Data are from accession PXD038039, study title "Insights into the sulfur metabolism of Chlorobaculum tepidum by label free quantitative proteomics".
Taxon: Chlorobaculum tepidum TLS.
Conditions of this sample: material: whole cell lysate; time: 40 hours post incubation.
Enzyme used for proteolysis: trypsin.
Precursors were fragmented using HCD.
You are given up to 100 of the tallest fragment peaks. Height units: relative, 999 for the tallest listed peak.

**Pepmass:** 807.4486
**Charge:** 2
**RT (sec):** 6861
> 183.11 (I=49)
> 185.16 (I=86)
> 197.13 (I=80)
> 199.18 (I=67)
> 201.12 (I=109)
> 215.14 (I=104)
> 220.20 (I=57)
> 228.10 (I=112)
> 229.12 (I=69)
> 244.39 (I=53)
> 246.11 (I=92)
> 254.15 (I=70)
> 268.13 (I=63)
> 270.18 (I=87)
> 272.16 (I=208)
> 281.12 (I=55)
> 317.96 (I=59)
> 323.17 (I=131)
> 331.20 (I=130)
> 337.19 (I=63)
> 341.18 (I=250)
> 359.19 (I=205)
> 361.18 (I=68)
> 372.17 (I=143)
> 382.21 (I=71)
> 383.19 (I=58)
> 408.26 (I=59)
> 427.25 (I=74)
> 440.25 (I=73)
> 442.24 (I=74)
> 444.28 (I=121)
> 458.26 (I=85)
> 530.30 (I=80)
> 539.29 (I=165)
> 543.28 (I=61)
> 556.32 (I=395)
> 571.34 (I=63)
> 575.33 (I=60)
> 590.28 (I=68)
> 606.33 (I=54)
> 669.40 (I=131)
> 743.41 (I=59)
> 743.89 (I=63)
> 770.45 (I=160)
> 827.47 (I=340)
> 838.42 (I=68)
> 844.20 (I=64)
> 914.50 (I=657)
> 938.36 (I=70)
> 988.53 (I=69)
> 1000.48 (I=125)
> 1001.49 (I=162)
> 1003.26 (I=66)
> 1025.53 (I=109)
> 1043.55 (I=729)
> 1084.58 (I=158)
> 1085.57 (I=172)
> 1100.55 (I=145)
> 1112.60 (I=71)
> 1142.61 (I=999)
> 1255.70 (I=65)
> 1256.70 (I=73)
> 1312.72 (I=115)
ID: LSTGIVESGTLPNGLR - 99%
Molecular formula: C69H120N20O24
Precursor mass error: +2.6 ppm
Backbone bonds with an ion: 10 of 15
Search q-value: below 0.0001
Protein: Peptidase, M16 family (CT1932, Q8KB59)
Protein positions: 28-43
Protein's organism: Chlorobaculum tepidum
Neutral mass: 1612.883 Da
Order taken from the database: L1-S2, P12-R16
Identified fragments:
183.11  b2-H2O+
197.13  TL-H2O internal
201.12  b2+
215.14  TL internal
228.10  STG-H2O internal
229.12  VE internal
246.11  STG internal
254.15  TGI-H2O internal
270.18  GIV internal
272.16  TGI internal
331.20  a4+
341.18  b4-H2O+
359.19  b4+
382.21  LPNG internal
442.24  y4-NH3+
539.29  y5-NH3+
556.32  y5+
571.34  b6+
669.40  y6+
770.45  y7+
827.47  y8+
914.50  y9+
1025.53  y10-H2O+
1043.55  y10+
1142.61  y11+
1255.70  y12+
1256.70  y12+ iso1
1312.72  y13+